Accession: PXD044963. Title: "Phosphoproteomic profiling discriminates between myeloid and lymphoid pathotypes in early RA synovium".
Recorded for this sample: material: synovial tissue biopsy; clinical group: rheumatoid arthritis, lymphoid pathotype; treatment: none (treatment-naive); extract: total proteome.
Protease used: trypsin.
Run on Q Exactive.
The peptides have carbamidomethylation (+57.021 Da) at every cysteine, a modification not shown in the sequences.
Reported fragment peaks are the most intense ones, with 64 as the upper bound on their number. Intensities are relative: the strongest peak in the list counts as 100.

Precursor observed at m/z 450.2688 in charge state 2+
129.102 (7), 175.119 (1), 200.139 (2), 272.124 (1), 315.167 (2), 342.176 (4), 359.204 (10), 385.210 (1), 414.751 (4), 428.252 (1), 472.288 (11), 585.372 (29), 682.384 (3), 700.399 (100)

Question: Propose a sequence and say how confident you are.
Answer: AKDLLPSR
Reliability: firm, 99%

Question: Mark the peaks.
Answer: 700.399 -> y6+ | 585.372 -> y5+ | 472.288 -> y4+ | 359.204 -> y3+ | 342.176 -> y3-NH3+ | 414.751 -> y7++ | 682.384 -> y6-H2O+ | 315.167 -> b3+ | 200.139 -> b2+ | 428.252 -> b4+ | 175.119 -> y1+

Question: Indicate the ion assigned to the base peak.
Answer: Identity of m/z 700.399: y6+ - the last 6 residues (DLLPSR), charge 1+.

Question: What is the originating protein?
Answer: Fibrinogen alpha chain (FGA, P02671), residues 209 to 216.

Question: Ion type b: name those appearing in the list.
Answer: b2, b3 and b4.